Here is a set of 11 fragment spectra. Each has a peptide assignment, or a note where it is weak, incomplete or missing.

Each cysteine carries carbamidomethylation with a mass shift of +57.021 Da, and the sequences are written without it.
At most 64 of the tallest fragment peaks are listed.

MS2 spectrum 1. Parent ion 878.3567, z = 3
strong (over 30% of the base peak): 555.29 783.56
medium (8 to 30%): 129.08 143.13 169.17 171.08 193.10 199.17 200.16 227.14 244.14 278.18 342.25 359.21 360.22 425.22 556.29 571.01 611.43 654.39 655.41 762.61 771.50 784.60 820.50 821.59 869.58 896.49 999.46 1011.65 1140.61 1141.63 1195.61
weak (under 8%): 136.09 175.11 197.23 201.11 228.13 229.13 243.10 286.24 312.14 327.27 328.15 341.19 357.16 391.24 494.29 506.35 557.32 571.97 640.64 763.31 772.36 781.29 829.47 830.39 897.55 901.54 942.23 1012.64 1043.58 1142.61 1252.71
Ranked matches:
1) VADAKGDS[Phospho]ES[Phospho]EEDEDLEVPVPSR, firm
What each peak is:
a2	143.13
b2	171.08
y1	175.11
b5 2+	243.10
y2-H2O	244.14
y5 2+	278.18
b3	286.24
y3-H2O	341.19
y3-NH3	342.25
b4	357.16
y3	359.21
y9 2+	506.35
y5	555.29
y5 iso1	556.29
y10 2+	571.01
b12-H3PO4 2+	640.64
y6	654.39
y6 iso1	655.41
y7 or y20 3+	783.56
b15-H3PO4 2+	820.50
b15 2+	869.58
y8	896.49
y9	1011.65
y9 iso1	1012.64
y10	1140.61
y10 iso1	1141.63

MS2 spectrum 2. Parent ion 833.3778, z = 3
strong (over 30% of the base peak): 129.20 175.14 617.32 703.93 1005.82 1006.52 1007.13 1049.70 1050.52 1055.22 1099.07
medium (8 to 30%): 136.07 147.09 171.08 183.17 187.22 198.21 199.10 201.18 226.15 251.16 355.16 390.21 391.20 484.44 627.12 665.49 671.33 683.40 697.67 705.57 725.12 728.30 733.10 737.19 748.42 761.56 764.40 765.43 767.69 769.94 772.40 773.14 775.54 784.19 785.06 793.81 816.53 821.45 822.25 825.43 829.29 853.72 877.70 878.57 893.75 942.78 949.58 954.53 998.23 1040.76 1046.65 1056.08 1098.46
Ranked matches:
1) SSQSPQELFEISRPQS[Phospho]PESER, fair
2) SSQSPQELFEIS[Phospho]RPQSPESER, speculative
What each peak is (best match):
a2	147.09
y1 or b2	175.14
b4	390.21
y3	391.20
y5	617.32
y10 2+	627.12
y11 2+	683.40
y17 3+	703.93
y6	784.19
b14-H2O 2+	785.06
y13 2+	821.45
y15 2+	942.78
y16 2+	1006.52
y17 2+	1055.22
y18 2+ or b19 2+	1098.46

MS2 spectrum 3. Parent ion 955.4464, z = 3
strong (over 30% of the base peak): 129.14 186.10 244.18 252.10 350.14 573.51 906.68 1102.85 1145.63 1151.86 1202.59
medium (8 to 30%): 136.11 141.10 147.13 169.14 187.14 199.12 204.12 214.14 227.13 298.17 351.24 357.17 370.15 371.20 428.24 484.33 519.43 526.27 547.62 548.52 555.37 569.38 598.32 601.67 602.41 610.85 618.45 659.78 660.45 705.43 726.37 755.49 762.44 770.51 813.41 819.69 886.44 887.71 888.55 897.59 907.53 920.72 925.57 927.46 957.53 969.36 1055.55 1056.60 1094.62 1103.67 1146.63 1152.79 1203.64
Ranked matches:
1) NVPAT[Phospho]PPRTGS[Phospho]PLTIGPGNDQSATEVK, good
What each peak is:
y1-H2O	129.14
y1	147.13
a2	186.10
b2	214.14
y3-H2O	357.17
y11 2+	573.51
b6	660.45
b14-H3PO4 2+	726.37
y7	762.44
y17 2+	897.59
y19-H3PO4 2+	927.46
y21 2+ or y22-H3PO4 2+	1102.85
y11	1145.63
y11 iso1	1146.63
y22 2+	1151.86
y12	1202.59
y12 iso1	1203.64

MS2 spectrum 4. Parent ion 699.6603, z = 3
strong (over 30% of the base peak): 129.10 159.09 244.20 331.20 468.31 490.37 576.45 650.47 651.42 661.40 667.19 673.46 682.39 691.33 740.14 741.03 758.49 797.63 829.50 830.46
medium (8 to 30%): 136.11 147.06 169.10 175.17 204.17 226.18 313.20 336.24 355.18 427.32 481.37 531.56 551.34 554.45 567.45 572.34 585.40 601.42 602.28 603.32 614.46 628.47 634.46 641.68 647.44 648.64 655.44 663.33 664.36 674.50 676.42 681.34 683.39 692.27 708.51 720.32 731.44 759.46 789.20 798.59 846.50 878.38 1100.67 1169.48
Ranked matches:
1) RSS[Phospho]PETGTTGDVAWQISPK, fair
2) RS[Phospho]SPETGTTGDVAWQISPK, speculative
3) RSSPET[Phospho]GTTGDVAWQISPK, speculative
What each peak is (best match):
y1-H2O or a1	129.10
y1	147.06
imm W	159.09
b2-H2O or y2-H2O	226.18
y2 or b2	244.20
b3-H3PO4 or y3-H2O	313.20
y3	331.20
y4-NH3	427.32
b9-H2O 2+	490.37
y5-H2O	554.45
y5	572.34
b11-H2O 2+	576.45
b11 2+	585.40
y11 2+	601.42
b13-H2O 2+	661.40
precursor-H3PO4 3+	667.19
b6-H2O	720.32
y6	758.49
y6 iso1	759.46
y7	829.50
y7 iso1	830.46
y10	1100.67
b11	1169.48

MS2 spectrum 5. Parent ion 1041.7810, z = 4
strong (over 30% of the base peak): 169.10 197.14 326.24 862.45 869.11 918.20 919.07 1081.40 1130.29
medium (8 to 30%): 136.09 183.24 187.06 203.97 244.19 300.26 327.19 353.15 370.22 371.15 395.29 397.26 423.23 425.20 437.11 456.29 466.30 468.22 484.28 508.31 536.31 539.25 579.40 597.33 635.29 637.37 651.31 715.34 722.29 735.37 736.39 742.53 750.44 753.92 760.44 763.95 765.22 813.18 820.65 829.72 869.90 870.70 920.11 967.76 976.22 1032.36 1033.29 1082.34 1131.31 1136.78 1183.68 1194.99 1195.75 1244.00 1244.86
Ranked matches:
1) LASVLLYSDYGIGEVPVEPLDVPLPSTIRPAS[Phospho]PVAGS[Phospho]PK, tentative
2) LASVLLYSDYGIGEVPVEPLDVPLPS[Phospho]TIRPASPVAGS[Phospho]PK, speculative
3) LASVLLYSDYGIGEVPVEPLDVPLPST[Phospho]IRPASPVAGS[Phospho]PK, speculative
What each peak is (best match):
imm Y	136.09
y2	244.19
b4-H2O	353.15
y4-H3PO4	370.22
b4	371.15
a5	456.29
b5-H2O	466.30
y4	468.22
b5	484.28
y5	539.25
b6-H2O	579.40
b6	597.33
y7-H3PO4	637.37
y7	735.37
y7 iso1	736.39
b7-H2O	742.53
y21 3+	753.92
b7	760.44
y15 2+	813.18
y16-H3PO4 2+	820.65
y24 3+	862.45
y17-H3PO4 2+	869.11
y17 2+	918.20
y18 2+	967.76
y19-H3PO4 2+	976.22
y20 2+ or y21-H3PO4 2+	1081.40
y21 2+	1130.29
y23 2+ or y24-H3PO4 2+	1244.00

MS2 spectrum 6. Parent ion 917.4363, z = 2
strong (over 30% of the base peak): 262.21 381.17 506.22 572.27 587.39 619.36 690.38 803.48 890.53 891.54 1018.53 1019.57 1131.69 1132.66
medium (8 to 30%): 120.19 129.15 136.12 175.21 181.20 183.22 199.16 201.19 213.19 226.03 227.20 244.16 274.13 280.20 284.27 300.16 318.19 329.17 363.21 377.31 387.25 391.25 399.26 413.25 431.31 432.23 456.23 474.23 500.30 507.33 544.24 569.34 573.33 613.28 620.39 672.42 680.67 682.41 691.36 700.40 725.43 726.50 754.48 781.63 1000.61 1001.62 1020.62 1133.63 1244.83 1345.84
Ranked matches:
1) SSS[Phospho]FTLLQSLAIEDSR, tentative
2) SS[Phospho]SFTLLQSLAIEDSR, speculative
3) S[Phospho]SSFTLLQSLAIEDSR, speculative
What each peak is (best match):
imm F	120.19
y1 or b2	175.21
b3-H3PO4	244.16
y2	262.21
y3	377.31
b4-H3PO4	391.25
y4	506.22
b5-H2O	572.27
b5-H2O iso1	573.33
y5	619.36
y5 iso1	620.39
y6-H2O	672.42
y6	690.38
y6 iso1	691.36
y7	803.48
y8	890.53
y8 iso1	891.54
y9-H2O	1000.61
y9	1018.53
y9 iso1	1019.57
y10	1131.69
y10 iso1	1132.66
y11	1244.83
y12	1345.84

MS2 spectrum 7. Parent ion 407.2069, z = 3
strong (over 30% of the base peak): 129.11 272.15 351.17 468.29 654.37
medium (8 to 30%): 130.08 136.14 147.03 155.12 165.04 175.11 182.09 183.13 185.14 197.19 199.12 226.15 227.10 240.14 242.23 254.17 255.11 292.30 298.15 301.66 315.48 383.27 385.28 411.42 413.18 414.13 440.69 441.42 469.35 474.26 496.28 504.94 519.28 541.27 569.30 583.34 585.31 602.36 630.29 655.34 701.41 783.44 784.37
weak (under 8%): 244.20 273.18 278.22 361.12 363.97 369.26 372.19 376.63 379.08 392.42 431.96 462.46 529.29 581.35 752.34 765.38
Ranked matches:
1) LKPEADT[Phospho]LPR, firm
What each peak is:
y1	175.11
b2	242.23
y2-H2O	254.17
y2	272.15
y5-H3PO4 2+	292.30
b7-H3PO4 2+	369.26
y6 2+	376.63
y3	385.28
y7-H3PO4 2+	392.42
y7 2+	441.42
b4	468.29
b4 iso1	469.35
b9-H3PO4 2+	474.26
y9-H3PO4 2+	504.94
y5-H3PO4	583.34
b6	654.37
b6 iso1	655.34
y6	752.34
y7-H3PO4	783.44
y7-H3PO4 iso1	784.37

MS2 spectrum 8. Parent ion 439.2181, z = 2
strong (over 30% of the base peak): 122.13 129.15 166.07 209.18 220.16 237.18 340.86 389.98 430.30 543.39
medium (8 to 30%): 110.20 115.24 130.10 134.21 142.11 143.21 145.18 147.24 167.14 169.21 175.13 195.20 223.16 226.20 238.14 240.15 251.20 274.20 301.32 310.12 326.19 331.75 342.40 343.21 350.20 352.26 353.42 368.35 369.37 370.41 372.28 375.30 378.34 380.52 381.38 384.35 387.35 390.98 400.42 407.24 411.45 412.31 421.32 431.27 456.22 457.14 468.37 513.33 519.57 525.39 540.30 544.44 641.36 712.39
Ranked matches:
1) VHISS[Phospho]VR, fair
2) VHIS[Phospho]SVR, speculative
What each peak is (best match):
imm H	110.20
y1	175.13
a2	209.18
b2	237.18
y2	274.20
y6-H3PO4 2+	340.86
y3-H3PO4	343.21
b3	350.20
precursor-H2O 2+	430.30
y5-H3PO4	543.39
y5-H3PO4 iso1	544.44
y5	641.36

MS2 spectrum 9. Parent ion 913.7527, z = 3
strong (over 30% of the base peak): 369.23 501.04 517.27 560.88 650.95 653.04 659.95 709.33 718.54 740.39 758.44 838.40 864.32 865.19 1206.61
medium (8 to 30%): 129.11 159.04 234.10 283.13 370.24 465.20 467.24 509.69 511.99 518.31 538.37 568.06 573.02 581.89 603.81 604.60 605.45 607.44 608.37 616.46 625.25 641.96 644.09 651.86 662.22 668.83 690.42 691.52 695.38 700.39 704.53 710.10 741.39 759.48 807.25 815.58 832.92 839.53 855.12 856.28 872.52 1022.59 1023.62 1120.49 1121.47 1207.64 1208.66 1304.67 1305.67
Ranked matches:
1) GSHVHSGPTSAGSSSVPSPGQPGS[Phospho]PSVSK, firm
What each peak is:
y1-H2O	129.11
y2	234.10
b11 2+	509.69
y5	517.27
b12 2+	538.37
y11 2+	560.88
b13 2+	581.89
b14-H2O 2+	616.46
b14 2+	625.25
y13 2+	653.04
b15-H2O 2+	659.95
b7	662.22
b15 2+	668.83
b24-H3PO4 3+ or b16-H2O 2+	709.33
b16 2+	718.54
y8-H3PO4 or y16-H3PO4 2+	740.39
y17 2+	832.92
y8	838.40
y8 iso1	839.53
b28 3+	865.19
y11-H3PO4	1022.59
y11	1120.49
y11 iso1	1121.47
y13-H3PO4	1206.61
y13	1304.67
y13 iso1	1305.67

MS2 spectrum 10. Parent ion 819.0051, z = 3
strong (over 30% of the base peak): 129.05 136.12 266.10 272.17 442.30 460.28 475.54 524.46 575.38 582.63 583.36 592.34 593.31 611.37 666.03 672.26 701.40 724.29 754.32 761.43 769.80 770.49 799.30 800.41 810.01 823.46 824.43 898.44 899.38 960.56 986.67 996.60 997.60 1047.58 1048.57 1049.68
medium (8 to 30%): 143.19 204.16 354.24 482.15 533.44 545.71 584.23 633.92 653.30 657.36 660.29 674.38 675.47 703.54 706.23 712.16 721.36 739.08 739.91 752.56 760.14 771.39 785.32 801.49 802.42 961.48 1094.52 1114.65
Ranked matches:
1) TDHGAEIVY[Phospho]KS[Phospho]PVVSGDTS[Phospho]PR, fair
2) TDHGAEIVY[Phospho]KS[Phospho]PVVS[Phospho]GDTSPR, speculative
What each peak is (best match):
y2	272.17
b3	354.24
y4-H3PO4	442.30
b5	482.15
b6	611.37
y18 3+ or y7-H3PO4	701.40
b7-H2O	706.23
y6	712.16
b7	724.29
y20 3+	785.32
y7	799.30
b8 or b15-H3PO4 2+	823.46
y8	898.44
y9-H3PO4	899.38
y9	997.60
y10	1094.52

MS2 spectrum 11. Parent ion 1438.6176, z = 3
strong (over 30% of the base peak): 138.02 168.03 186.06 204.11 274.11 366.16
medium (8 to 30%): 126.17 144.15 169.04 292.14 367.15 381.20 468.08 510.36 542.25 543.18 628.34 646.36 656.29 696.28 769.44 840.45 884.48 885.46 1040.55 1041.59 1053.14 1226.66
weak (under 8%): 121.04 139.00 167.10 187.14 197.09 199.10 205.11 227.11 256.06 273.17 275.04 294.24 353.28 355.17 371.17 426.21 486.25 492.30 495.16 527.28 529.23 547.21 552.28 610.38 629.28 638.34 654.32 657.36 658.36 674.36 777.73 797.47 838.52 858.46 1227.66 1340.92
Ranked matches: not identified

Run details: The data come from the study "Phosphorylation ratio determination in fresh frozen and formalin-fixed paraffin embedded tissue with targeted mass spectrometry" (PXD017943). The sample was obtained from Homo sapiens. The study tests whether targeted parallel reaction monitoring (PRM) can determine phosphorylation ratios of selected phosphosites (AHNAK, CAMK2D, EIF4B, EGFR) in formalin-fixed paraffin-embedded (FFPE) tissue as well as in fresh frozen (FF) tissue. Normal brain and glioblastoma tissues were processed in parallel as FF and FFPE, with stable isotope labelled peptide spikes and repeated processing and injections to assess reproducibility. Measured on Orbitrap Fusion Lumos. Fragment masses are of low resolution, good to about 0.5 m/z.